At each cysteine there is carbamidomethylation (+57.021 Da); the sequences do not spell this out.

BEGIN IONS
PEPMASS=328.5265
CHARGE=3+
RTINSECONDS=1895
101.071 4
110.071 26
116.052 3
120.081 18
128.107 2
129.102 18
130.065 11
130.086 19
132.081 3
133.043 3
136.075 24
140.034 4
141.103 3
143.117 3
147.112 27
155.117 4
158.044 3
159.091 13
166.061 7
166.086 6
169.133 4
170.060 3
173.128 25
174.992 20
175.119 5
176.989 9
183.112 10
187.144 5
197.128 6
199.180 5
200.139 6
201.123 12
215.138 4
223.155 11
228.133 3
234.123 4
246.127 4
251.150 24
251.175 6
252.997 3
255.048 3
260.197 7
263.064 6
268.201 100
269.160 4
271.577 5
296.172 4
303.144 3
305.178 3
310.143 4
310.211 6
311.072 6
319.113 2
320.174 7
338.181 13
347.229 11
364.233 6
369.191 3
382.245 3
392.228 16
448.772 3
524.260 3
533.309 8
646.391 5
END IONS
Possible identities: {"SIHIWSIK": 0.99}
Mods: none
Molecular formula: C47H74N12O11
Share of listed intensity explained: 38%
Bonds covered: 7 of 7
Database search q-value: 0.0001
Peak identities: 110.07: imm. H; 129.10: y1-H2O; 130.09: y1-NH3; 147.11: y1; 159.09: imm. W; 173.13: a2; 183.11: b2-H2O; 201.12: b2; 260.20: y2; 320.17: b3-H2O; 338.18: b3; 347.23: y3; 364.23: internal IHI; 392.23: y6++; 448.77: y7++; 524.26: internal HIWS; 533.31: y4; 646.39: y5

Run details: The biological material was derived from Arabidopsis thaliana. Digested with trypsin. The measurements used LTQ as the mass spectrometer and HCD for fragmentation.